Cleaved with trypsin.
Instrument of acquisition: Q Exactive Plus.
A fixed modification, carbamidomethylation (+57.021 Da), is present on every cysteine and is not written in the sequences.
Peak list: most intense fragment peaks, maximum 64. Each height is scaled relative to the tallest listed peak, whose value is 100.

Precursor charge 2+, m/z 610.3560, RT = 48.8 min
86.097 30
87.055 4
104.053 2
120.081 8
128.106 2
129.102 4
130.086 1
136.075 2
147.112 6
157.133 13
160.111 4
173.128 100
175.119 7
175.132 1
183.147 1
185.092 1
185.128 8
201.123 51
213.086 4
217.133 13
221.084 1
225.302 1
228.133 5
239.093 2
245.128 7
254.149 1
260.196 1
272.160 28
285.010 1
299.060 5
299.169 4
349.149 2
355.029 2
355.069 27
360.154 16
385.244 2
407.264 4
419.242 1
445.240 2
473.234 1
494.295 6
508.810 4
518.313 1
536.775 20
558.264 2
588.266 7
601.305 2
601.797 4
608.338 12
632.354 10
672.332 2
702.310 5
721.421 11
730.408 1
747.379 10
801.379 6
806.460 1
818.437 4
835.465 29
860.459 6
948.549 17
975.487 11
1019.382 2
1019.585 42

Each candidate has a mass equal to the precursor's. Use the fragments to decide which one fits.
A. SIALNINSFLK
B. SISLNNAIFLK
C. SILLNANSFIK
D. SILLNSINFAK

Chosen: A (SIALNINSFLK). Tally of matched b and y ions: 12 for A, 5 for B, 7 for C and 3 for D.

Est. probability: 99%
Identified fragments:
86.097,imm L/I
87.055,imm N
120.081,imm F
129.102,y1-H2O
130.086,y1-NH3
147.112,y1
157.133,internal-IA-CO
173.128,a2
185.128,internal-IA
201.123,b2
228.133,internal-LN
254.149,b3-H2O
260.196,y2
272.160,b3
299.169,internal-ALN
349.149,internal-NSF
385.244,b4
407.264,y3
494.295,y4
608.338,y5
721.421,y6
818.437,y7-NH3
835.465,y7
948.549,y8
1019.585,y9